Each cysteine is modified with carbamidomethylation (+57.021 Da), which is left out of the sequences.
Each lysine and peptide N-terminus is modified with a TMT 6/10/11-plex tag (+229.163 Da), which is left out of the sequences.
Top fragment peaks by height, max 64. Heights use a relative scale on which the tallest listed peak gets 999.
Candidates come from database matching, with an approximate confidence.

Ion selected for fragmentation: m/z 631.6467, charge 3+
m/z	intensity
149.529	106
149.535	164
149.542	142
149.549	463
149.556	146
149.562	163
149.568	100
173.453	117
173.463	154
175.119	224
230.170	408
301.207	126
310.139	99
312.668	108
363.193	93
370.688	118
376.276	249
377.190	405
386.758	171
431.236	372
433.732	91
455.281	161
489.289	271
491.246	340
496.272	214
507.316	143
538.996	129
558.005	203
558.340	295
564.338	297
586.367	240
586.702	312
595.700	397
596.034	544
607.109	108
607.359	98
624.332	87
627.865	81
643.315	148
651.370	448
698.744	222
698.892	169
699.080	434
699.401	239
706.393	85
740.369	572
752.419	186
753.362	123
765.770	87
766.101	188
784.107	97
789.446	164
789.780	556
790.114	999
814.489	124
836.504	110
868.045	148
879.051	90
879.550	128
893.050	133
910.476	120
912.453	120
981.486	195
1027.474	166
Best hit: EHQELDCTSGMK
Probability correct: 0.99
Lower-ranked matches: nothing close
Formula: C72[13C]8H131N19[15N]2O27S2; Explained intensity: 25%; Neutral mass: 1891.918 Da; Residues the ladder does not order: E1-H2
Fragment annotation: {"tag ion": 230.170, "b3(2+)": 312.668, "y1": 376.276, "b4(2+)": 377.190, "b5(2+)": 433.732, "b6(2+)": 491.246, "b2": 496.272, "y2": 507.316, "y3": 564.338, "b3": 624.332, "y4": 651.370, "y5": 752.419, "y6": 912.453, "b6": 981.486, "y7": 1027.474}

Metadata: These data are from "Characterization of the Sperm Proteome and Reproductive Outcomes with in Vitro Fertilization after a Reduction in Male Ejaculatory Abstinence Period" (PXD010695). The material is from Homo sapiens. Experimental condition: material: sperm from semen; clinical group: normal. Digested with trypsin. Instrument: Orbitrap Fusion; fragmentation: HCD.